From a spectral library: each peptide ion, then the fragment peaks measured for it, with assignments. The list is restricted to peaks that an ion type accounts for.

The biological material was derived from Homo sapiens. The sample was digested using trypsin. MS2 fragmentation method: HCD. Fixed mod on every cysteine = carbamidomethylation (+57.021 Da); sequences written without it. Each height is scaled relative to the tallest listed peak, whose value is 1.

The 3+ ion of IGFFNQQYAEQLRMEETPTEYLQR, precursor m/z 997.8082
120.080:1.00 immonium F
171.112:0.10 b2
175.118:0.11 y1
318.179:0.20 b3
352.163:0.04 int(GFF)
390.174:0.03 int(FNQ)
453.735:0.03 y7^2
466.207:0.03 int(GFFN)
562.260:0.04 b5-NH3
579.323:0.05 y4
690.321:0.05 b6-NH3
707.347:0.03 b6
776.870:0.05 y12^2
777.371:0.07 y12^2 isotope
833.412:0.04 y13^2
833.913:0.06 y13^2 isotope
889.434:0.03 y7-NH3
897.441:0.08 y14^2
897.942:0.12 y14^2 isotope
906.463:0.13 y7
961.962:0.08 y15^2
962.463:0.16 y15^2 isotope
1007.510:0.07 y8
1079.013:0.25 y17^2
1134.533:0.12 y18-NH3^2
1143.041:0.17 y18^2
1264.093:0.14 y20^2
1337.629:0.05 y21^2
Confidence in the match: 0.99